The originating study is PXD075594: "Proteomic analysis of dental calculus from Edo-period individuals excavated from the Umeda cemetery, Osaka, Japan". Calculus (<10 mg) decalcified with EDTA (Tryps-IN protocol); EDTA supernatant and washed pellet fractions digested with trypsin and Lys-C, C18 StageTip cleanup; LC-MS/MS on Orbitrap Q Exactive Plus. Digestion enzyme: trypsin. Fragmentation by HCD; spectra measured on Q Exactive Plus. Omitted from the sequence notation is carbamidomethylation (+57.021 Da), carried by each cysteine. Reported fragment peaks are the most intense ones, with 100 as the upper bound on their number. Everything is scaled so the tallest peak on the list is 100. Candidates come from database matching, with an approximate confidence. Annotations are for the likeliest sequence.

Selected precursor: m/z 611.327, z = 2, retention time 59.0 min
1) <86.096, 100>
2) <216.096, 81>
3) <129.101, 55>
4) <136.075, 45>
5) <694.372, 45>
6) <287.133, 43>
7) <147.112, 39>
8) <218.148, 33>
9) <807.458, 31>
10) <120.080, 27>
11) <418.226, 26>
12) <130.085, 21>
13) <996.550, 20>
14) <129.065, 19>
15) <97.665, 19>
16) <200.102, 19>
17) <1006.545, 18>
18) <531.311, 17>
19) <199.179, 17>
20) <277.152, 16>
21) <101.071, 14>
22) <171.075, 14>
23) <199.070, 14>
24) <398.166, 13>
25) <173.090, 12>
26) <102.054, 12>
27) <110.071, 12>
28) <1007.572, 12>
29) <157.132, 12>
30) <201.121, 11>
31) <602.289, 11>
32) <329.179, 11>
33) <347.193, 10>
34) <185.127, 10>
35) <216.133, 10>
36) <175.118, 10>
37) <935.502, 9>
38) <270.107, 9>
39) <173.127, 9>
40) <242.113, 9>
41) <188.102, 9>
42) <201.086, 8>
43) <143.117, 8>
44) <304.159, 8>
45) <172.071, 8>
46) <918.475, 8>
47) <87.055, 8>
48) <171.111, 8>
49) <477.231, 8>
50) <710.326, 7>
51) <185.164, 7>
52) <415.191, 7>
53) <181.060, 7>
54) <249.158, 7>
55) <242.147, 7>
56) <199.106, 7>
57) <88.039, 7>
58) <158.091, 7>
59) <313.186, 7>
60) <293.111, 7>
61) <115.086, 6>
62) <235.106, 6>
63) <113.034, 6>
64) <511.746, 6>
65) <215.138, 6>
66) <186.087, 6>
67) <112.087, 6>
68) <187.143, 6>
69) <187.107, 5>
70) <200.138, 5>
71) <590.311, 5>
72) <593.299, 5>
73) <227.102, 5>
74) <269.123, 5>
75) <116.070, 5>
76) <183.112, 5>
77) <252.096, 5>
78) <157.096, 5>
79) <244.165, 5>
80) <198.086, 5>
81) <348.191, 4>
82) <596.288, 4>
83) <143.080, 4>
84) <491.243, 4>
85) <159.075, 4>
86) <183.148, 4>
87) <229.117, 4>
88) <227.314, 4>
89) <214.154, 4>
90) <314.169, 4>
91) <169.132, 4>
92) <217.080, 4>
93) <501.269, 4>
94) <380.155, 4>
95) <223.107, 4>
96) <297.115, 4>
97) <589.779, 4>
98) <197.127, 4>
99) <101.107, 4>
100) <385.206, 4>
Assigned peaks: y_1 +K at 147.112 | y_2 +A at 218.148 | y_3 +E at 347.193 | y_4 +A at 418.226 | y_5 +L at 531.311 | y_6 +Y at 694.372 | y_7 +I at 807.458 | y_8 +Q at 935.502 | y_9 +A at 1006.545 | b_2 +TN at 216.096 | b_3 +A at 287.133 | b_4 +Q at 415.191 | y_1-H2O at 129.101 | y_1-NH3 at 130.085 | y_2-H2O at 200.138 | y_2-NH3 at 201.121 | y_3-H2O at 329.179 | b_2-H2O at 198.086 | b_2-NH3 at 199.070 | b_3-H2O at 269.123 | b_3-NH3 at 270.107 | b_4-NH3 at 398.166 | a_2 at 188.102 | internal LA-CO at 157.132 | internal NA-CO at 158.091 | internal AE-CO at 173.090 | internal LA at 185.127 | internal NA at 186.087 | internal AQ at 200.102 | internal AE at 201.086 | internal QI-CO at 214.154 | internal QI at 242.147 | internal IY-CO at 249.158 | internal IY at 277.152 | internal AQI at 313.186 | internal LAE at 314.169 | internal YLA at 348.191 | internal LAEA at 385.206 | internal YLAE at 477.231 | imm(L/I) at 86.096 | imm(N) at 87.055 | imm(Q) at 101.071 | imm(K) at 101.107 | imm(E) at 102.054 | imm(Y) at 136.075
Plausible peptides:
* TNAQIYLAEAK (confident, 99%)
Modified residues: none
Elemental formula: C54H88N14O18
Theoretical neutral mass: 1220.6401 Da
Bonds covered: 9 of 10
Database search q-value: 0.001
Measured neutral mass: 1220.639 Da